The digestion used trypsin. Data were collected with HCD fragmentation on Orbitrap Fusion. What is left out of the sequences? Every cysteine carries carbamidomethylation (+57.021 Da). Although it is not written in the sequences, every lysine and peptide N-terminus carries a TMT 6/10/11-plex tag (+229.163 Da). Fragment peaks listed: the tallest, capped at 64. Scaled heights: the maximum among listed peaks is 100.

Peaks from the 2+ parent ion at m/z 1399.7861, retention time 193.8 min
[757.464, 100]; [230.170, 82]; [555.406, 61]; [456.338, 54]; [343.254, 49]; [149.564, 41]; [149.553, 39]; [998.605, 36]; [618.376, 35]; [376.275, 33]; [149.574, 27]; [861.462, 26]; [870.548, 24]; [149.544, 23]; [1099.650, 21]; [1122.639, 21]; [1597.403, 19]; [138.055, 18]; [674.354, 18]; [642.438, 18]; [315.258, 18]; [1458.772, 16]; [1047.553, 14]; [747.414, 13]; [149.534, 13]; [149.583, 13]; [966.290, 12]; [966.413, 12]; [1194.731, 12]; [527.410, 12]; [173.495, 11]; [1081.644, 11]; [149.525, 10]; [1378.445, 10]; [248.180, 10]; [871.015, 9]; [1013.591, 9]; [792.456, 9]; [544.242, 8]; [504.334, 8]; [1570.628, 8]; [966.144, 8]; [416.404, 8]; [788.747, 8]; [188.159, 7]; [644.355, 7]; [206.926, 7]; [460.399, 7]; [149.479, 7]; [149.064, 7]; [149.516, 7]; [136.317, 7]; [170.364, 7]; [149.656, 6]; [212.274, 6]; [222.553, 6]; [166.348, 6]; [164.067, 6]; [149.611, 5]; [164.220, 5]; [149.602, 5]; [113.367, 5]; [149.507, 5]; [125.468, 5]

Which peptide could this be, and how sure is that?
LLVSDIQTIQPSLNSVNEGGQK
Probability correct: 0.99

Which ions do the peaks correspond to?
cleaved tag at 230.170 | a1 at 315.258 | b1 at 343.254 | y1 at 376.275 | b2 at 456.338 | y2 at 504.334 | a3 at 527.410 | b3 at 555.406 | y4 at 618.376 | b4 at 642.438 | y5 at 747.414 | b5 at 757.464 | y6 at 861.462 | b6 at 870.548 | b7 at 998.605 | y8 at 1047.553 | b8-H2O at 1081.644 | b8 at 1099.650 | b9-H2O at 1194.731 | y12 at 1458.772

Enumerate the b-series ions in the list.
b1, b2, b3, b4, b5, b6, b7 and b8.

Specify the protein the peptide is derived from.
Dystrophin (DMD, Q5GN48), residues 1089 to 1110; it is shared, with other genes numbering 8.